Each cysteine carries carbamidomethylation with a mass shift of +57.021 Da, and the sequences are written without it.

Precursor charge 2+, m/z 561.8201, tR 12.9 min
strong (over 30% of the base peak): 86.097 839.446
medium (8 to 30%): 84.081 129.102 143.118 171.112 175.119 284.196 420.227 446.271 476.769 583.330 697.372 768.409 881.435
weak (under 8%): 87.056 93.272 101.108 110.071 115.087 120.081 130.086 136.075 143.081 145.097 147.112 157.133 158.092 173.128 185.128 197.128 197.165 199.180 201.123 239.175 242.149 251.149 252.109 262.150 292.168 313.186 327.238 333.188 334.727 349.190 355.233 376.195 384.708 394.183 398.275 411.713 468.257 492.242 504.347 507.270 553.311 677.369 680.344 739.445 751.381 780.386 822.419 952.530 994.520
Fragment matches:
175.119,y1 +R
262.150,y2 +S
333.188,y3 +A
446.271,y4 +L
583.330,y5 +H
292.168,y5²⁺
697.372,y6 +N
349.190,y6²⁺
768.409,y7 +A
384.708,y7²⁺
839.446,y8 +A
420.227,y8²⁺
952.530,y9 +I
476.769,y9²⁺
171.112,b2 +GL
284.196,b3 +I
355.233,b4 +A
677.369,b7 +ANH
158.092,y1-NH3
680.344,y6-NH3
751.381,y7-NH3
376.195,y7-NH3²⁺
822.419,y8-NH3
411.713,y8-NH3²⁺
468.257,y9-NH3²⁺
143.118,a2
327.238,a4
553.311,p-NH3²⁺
115.087,internal AA-CO
143.081,internal AA
157.133,internal IA-CO
185.128,internal IA
251.149,internal HL
252.109,internal NH
394.183,internal AANH
86.097,immonium L/I
87.056,immonium N
110.071,immonium H
Putative peptide: GLIAANHLASR, 0.99
Chemical formula: C48H83N17O14
Calculated monoisotopic mass: 1121.6305 Da
Intensity explained: 78%
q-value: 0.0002
From protein: Unsaturated glucuronyl hydrolase Ugl (ugl, L7VRN9)
Position in protein: 128-138
Neutral mass: 1121.626 Da
Order not fixed by the main ion series: G1-L2

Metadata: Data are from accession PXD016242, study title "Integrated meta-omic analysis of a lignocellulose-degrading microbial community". Recorded for this sample: organism: SEM1b microbial consortium (Ruminiclostridium thermocellum, Coprothermobacter proteolyticus, Methanothermobacter thermautotrophicus and others); material: cells from culture; medium: spruce cellulose medium; time: 18 h. Cleavage enzyme: trypsin. Data were collected with HCD fragmentation on Q Exactive.